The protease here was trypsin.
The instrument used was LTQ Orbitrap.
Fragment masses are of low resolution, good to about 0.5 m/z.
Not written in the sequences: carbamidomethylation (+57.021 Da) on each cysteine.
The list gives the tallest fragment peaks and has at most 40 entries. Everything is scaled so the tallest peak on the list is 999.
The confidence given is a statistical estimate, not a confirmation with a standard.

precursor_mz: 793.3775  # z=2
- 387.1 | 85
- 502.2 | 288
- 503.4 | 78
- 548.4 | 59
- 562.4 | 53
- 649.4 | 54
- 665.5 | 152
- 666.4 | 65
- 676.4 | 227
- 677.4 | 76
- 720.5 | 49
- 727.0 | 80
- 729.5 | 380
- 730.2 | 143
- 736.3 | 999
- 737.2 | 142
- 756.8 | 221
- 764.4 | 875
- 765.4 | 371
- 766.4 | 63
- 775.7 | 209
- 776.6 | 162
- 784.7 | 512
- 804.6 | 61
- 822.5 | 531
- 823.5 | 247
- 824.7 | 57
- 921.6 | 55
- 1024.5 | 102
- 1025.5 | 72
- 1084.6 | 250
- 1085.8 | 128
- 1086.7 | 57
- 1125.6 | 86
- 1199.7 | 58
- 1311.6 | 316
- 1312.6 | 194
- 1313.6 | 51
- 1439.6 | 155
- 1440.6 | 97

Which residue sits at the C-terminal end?
The residue is lysine (K).

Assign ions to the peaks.
562.4  y5
822.5  y7
921.6  y8
1084.6  y9
1199.7  y10
736.3  y12++
387.1  b3
502.2  b4
665.5  b5
764.4  b6
1024.5  b8
1125.6  b9
1311.6  b11
1439.6  b12
720.5  b12++
804.6  y7-H2O
727.0  y12-H2O++
784.7  p-H2O++
503.4  b4 13C
666.4  b5 13C
765.4  b6 13C
823.5  y7 13C
1025.5  b8 13C
1085.8  y9 13C
1312.6  b11 13C
1440.6  b12 13C

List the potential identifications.
DRDDYVPYTGEKK
Confidence in the match: near certain